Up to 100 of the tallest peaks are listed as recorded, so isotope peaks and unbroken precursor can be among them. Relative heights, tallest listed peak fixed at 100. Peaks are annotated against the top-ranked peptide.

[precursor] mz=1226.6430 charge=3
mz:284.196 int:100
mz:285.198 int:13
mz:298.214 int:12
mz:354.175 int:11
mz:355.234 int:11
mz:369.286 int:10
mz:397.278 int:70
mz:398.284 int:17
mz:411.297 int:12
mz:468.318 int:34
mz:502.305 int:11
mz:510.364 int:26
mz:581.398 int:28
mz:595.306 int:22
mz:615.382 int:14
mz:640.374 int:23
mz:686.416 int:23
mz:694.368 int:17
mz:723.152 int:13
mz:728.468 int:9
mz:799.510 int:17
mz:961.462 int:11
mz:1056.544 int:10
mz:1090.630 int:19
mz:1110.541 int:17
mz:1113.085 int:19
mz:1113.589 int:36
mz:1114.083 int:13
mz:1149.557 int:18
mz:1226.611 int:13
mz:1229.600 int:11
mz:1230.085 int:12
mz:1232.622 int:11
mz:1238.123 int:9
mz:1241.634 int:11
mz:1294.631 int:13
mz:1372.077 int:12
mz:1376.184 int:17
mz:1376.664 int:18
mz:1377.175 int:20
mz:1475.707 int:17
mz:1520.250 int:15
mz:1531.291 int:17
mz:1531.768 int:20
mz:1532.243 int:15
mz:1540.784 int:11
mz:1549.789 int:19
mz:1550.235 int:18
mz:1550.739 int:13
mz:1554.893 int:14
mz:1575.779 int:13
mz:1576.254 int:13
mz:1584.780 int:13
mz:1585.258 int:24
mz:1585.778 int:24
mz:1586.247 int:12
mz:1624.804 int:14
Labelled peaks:
* 595.306 = y(5)+
* 694.368 = y(6)+
* 1238.123 = y(20)++
* 1294.631 = y(21)++
* 1376.184 = y(22)++
* 1475.707 = y(24)++
* 1584.780 = y(26)++
* 284.196 = b(3)+
* 397.278 = b(4)+
* 510.364 = b(5)+
* 581.398 = b(6)+
* 728.468 = b(7)+
* 799.510 = b(8)+
* 1090.630 = b(10)+
* 1229.600 = y(20)-NH3++
* 1575.779 = y(26)-H2O++
* 1576.254 = y(26)-NH3++
* 369.286 = a(4)+
* 298.214 = internal-LIA
* 285.198 = b(3)+ 13C
* 398.284 = b(4)+ 13C
Sequences that fit:
* ALVLIAFAQYLQQC(cam)PFEDHVK(cam)LVNEVTEFAK	15%
* ALVLIAFAQYLQQC(cam)PFEDH(cam)VKLVNEVTEFAK	10%
* another sequence or form	75%
These differ only in where the modification sits.

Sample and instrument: The sample was taken from Homo sapiens. The proteins were cleaved with trypsin. For these measurements the instrument was Q Exactive HF.